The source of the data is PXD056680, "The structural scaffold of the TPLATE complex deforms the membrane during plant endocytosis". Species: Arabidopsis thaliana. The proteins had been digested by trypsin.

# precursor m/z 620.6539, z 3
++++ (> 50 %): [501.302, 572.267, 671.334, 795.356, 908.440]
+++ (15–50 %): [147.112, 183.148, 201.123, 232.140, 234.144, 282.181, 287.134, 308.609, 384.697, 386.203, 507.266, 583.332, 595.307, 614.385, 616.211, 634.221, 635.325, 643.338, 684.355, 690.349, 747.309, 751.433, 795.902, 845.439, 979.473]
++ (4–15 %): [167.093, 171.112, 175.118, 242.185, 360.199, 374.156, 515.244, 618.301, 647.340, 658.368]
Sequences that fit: {"(cam)-TQVEGVPLALC(cam)QFQGR": "moderate"}
Explained peaks:
795.356,y_6
671.334,b_6
908.440,y_7
572.267,b_5
635.325,y_5
979.473,y_8
507.266,y_4
287.134,b_2
386.203,b_3
643.338,a_6
595.307,y_10++
232.140,y_2
282.181,int(PLA)
515.244,b_4
175.118,y_1
360.199,y_3
618.301,y_5-NH3